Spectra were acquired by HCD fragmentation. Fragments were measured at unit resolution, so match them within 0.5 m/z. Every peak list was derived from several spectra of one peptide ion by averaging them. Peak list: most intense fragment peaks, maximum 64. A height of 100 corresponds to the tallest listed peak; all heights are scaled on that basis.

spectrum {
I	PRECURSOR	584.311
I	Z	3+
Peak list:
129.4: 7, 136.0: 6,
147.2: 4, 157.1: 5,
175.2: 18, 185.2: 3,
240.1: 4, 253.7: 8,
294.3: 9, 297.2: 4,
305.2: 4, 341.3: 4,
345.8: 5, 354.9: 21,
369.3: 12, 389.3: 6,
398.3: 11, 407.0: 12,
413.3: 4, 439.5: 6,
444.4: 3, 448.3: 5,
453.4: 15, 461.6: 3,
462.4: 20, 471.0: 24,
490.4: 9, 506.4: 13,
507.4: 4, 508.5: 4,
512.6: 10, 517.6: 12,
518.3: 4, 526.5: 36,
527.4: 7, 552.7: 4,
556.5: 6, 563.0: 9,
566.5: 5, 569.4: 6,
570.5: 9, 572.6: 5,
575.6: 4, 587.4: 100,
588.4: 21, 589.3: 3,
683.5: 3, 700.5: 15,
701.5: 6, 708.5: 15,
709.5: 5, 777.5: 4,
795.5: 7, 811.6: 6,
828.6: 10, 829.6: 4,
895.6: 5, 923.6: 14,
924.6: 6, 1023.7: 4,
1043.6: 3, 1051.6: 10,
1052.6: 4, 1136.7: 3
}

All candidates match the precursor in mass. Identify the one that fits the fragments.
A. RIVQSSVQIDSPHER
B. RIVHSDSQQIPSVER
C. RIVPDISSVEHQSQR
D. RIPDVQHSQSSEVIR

The answer is RIVHSDSQQIPSVER, option B. Matching the b and y ions to the spectrum gives 5 for A, 21 for B, 5 for C and 6 for D.

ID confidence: almost certain
Annotated peaks: y1 at 175.2, b3++ at 185.2, b4++ at 253.7, y5++ at 294.3, b5++ at 297.2, a3 at 341.3, b6++ at 354.9, b3 at 369.3, b7++ at 398.3, b8-H2O++ at 453.4, b8++ at 462.4, y4 at 490.4, b4 at 506.4, b4 13C at 507.4, b9-H2O++ at 517.6, b9++ at 526.5, y5-H2O at 569.4, y5 at 587.4, y5 13C at 588.4, y6 at 700.5, y6 13C at 701.5, b6 at 708.5, b6 13C at 709.5, b7-H2O at 777.5, b7 at 795.5, y7 at 828.6, y7 13C at 829.6, b8 at 923.6, b8 13C at 924.6, y9 at 1043.6, b9 at 1051.6, b9 13C at 1052.6